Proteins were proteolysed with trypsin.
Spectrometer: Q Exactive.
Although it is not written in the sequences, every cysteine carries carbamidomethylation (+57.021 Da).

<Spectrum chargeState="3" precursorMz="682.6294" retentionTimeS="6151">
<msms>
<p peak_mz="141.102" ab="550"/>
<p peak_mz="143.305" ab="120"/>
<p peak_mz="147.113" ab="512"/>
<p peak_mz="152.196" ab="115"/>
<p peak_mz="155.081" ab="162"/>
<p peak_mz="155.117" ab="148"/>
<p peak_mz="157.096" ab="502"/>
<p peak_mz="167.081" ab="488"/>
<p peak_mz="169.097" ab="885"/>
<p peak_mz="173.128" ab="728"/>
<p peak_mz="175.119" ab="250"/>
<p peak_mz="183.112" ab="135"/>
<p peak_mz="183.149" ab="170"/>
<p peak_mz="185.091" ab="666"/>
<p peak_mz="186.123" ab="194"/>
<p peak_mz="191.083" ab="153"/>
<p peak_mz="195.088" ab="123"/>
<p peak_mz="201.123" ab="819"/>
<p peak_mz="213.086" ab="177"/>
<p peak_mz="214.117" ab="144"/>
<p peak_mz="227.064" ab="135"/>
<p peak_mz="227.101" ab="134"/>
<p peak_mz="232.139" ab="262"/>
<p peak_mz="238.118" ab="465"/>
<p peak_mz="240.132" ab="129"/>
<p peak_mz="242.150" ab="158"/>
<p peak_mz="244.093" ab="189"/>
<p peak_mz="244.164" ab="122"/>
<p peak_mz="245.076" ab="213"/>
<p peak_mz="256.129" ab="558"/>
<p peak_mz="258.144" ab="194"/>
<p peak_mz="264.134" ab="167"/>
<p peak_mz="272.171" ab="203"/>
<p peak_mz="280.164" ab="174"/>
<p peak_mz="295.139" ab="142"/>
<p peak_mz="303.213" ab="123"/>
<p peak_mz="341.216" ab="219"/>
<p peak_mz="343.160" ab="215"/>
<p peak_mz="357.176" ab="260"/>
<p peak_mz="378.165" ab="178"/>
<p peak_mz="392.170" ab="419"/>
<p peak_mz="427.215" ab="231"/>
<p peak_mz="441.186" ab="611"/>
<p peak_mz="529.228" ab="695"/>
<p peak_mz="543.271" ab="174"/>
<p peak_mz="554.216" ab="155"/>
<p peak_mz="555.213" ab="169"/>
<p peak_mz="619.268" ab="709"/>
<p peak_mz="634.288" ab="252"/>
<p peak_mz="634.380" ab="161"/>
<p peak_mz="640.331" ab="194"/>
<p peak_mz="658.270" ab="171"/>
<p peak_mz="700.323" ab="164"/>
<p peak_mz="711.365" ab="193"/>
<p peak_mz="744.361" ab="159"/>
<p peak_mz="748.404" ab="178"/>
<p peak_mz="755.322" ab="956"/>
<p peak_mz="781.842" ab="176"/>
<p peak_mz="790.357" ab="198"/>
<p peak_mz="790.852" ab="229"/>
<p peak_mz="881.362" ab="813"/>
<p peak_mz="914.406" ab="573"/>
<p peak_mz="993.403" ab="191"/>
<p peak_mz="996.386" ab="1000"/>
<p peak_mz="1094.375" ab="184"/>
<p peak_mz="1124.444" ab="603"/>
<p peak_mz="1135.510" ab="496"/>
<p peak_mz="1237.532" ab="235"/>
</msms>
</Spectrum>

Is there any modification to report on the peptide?
Yes. Modification entry: phosphorylation on S12.

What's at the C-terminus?
Arginine, R.

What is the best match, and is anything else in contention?
1) APSIENVLQDGS(ph)PEHCGR | confident

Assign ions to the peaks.
141.102 a2, 157.096 int(PS-CO), 167.081 int(PS-H2O), 169.097 b2, 173.128 int(SI-CO), 175.119 y1, 183.112 int(SI-H2O), 185.091 int(PS), 186.123 int(NV-CO), 201.123 int(SI), 214.117 int(NV), 227.101 int(PE), 232.139 y2, 238.118 b3-H2O, 242.150 int(LQ), 244.093 int(EN), 256.129 b3, 341.216 int(VLQ), 343.160 int(ENV), 357.176 int(IEN), 378.165 y6++, 392.170 y3, 427.215 int(PSIE), 441.186 y8-H3PO4++, 529.228 y4, 619.268 y11-H3PO4++, 640.331 int(PSIENV), 658.270 y5, 711.365 b7, 755.322 y6, 881.362 y8-H3PO4, 996.386 y9-H3PO4, 1094.375 y9, 1124.444 y10-H3PO4, 1237.532 y11-H3PO4

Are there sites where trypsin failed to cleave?
No missed sites.

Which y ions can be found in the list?
y1, y2, y3, y4, y5, y6 and y9.

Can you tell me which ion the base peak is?
Ion y9-H3PO4 is the peak at m/z 996.386: the last 9 residues (DGSPEHCGR), charge 1+ after loss of phosphoric acid.